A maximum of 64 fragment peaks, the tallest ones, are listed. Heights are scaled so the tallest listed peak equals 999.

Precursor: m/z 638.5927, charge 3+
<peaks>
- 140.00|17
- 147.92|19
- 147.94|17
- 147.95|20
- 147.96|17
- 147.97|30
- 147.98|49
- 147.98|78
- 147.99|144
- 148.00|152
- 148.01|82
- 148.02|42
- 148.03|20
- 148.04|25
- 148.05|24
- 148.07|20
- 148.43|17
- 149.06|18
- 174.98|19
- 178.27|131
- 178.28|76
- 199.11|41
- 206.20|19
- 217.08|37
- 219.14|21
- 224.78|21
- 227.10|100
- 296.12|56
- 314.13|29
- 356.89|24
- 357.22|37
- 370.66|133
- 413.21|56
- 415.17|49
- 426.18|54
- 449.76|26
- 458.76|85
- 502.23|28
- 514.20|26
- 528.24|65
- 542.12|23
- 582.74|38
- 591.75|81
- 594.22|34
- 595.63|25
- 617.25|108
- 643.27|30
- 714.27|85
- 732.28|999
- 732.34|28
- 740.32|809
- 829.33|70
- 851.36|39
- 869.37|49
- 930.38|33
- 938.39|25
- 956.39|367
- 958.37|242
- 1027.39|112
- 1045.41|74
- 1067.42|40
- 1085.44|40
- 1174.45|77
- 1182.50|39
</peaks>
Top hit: RESEDDPESEPDDHEK (very high)
PTMs: none
Chemical formula: C75H112N22O37
Protein match: Intron Large complex component GCFC2 (GCFC2, P16383)
Residues: 172-187
Organism: Homo sapiens
Observed mass: 1912.756 Da
Order not shown by the fragments: R1-E4, H14-K16
Peak assignments: y3 +HEK at 413.21, y4 +D at 528.24, y5 +D at 643.27, y6 +P at 740.32, y6^2+ at 370.66, y7 +E at 869.37, y8 +S at 956.39, y9 +E at 1085.44, y10 +P at 1182.50, y10^2+ at 591.75, b4 at 502.23, b5 +D at 617.25, b6 +D at 732.28, b7 +P at 829.33, b7^2+ at 415.17, b8 +E at 958.37, b9 +S at 1045.41, b10 +E at 1174.45, y7-H2O at 851.36, y7-H2O^2+ at 426.18, y8-H2O at 938.39, y9-H2O at 1067.42, y10-H2O^2+ at 582.74, b6-H2O at 714.27, b9-H2O at 1027.39, b9-H2O^2+ at 514.20, a8 at 930.38, int. PE-CO at 199.11, int. ES at 217.08, int. PE at 227.10, int. PES-H2O at 296.12, int. PES at 314.13, int. PDDHE at 594.22

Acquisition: Species in the dataset: Homo sapiens and Mus musculus. Conditions of this sample: genotype: JMJD5 catalytically dead mutant. The peptides result from digestion with trypsin. Which instrument and fragmentation? Orbitrap Fusion Lumos and HCD.